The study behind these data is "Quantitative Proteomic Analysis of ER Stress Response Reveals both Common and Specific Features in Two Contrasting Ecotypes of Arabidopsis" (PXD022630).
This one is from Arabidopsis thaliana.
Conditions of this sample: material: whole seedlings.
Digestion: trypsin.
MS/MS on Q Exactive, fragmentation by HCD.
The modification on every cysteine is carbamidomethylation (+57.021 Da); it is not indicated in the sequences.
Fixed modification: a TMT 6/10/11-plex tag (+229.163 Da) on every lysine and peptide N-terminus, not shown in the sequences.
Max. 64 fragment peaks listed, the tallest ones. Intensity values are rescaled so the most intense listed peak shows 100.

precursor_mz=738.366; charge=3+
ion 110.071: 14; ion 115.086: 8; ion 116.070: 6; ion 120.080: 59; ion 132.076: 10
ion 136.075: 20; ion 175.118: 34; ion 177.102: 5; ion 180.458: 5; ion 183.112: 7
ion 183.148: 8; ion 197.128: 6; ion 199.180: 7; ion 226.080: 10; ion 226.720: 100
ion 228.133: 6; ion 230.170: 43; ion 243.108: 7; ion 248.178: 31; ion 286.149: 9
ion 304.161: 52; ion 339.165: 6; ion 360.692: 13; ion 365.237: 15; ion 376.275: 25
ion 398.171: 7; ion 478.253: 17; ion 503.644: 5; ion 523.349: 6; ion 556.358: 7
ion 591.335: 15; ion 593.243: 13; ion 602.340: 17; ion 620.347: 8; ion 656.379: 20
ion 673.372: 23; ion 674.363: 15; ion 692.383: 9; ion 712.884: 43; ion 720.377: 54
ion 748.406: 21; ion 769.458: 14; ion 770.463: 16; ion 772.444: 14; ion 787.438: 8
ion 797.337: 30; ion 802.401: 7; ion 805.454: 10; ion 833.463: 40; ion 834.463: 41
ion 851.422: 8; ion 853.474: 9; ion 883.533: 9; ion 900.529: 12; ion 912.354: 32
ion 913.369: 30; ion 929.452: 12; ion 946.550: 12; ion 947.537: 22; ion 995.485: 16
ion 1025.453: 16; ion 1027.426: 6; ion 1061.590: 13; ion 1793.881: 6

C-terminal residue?
Arginine, written R.

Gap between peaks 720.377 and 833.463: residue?
The two peaks differ by 113.086; this matches leucine or isoleucine (L/I), residue mass 113.084.

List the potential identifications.
TM(ox)LELLNQLDGFSSDER
Confidence: 99%

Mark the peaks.
m/z 175.118: y1
m/z 304.161: y2
m/z 593.243: y5
m/z 797.337: y7
m/z 912.354: y8
m/z 1025.453: y9
m/z 478.253: b2
m/z 591.335: b3
m/z 720.377: b4
m/z 833.463: b5
m/z 946.550: b6
m/z 286.149: y2-H2O
m/z 656.379: b4-CH4SO
m/z 769.458: b5-CH4SO
m/z 692.383: a4
m/z 120.080: imm(F)
m/z 230.170: whole tag
m/z 834.463: b5 13C
m/z 913.369: y8 13C

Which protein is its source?
26S proteasome regulatory subunit 6A homolog A (RPT5A, Q9SEI2), residues 294 to 310; the same sequence is also encoded elsewhere (other genes: 4).

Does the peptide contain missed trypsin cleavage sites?
Zero missed sites.

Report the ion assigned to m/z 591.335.
The peak at m/z 591.335 is the ion b3, which here means the first 3 residues (TML), charge 1+.

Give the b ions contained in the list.
b2, b3, b4, b5 and b6.